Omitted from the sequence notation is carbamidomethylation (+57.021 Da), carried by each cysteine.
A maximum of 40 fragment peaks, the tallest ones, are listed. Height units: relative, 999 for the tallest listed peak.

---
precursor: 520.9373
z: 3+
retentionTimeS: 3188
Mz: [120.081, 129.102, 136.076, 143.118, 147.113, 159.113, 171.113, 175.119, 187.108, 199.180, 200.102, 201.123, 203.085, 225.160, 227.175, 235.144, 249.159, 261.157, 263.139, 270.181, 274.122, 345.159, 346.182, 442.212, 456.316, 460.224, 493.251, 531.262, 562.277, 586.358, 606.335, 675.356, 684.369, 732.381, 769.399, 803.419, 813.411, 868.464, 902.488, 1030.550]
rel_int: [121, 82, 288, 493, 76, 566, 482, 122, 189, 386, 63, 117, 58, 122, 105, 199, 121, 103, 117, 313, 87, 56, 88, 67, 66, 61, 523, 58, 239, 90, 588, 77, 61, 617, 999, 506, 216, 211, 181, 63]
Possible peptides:
1) SVMAAAQVAGLNCLR (secure)
Modified residues: only the fixed ones; Calculated monoisotopic mass: 1559.7912 Da; Mass error: -0.7 ppm; Explained intensity: 32%; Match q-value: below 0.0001; Order not shown by the fragments: S1-V2, M3-A5, N12-L14
Peak assignments:
m/z 732.381: y6
m/z 159.113: a2
m/z 803.419: y7
m/z 562.277: y4
m/z 187.108: b2
m/z 902.488: y8
m/z 175.119: y1
m/z 274.122: internal-MAA
m/z 675.356: y5
m/z 442.212: b5-H2O
m/z 1030.550: y9
m/z 460.224: b5
m/z 531.262: b6
m/z 345.159: internal-MAAA
Probably co-isolated: GIVYIFNGR (2+), giving b2 171.113, b3 270.181, y3 346.182, y4 493.251, y5 606.335, y6 769.399, y7 868.464

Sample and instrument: The study's record names Homo sapiens and Mus musculus. Sample conditions: strain: C57BL/6; material: cerebellum; genotype: Sacs knockout; extract: whole tissue lysate (8 M urea); method: Orbitrap Exploris 480. enzyme=trypsin. Fragmentation by HCD.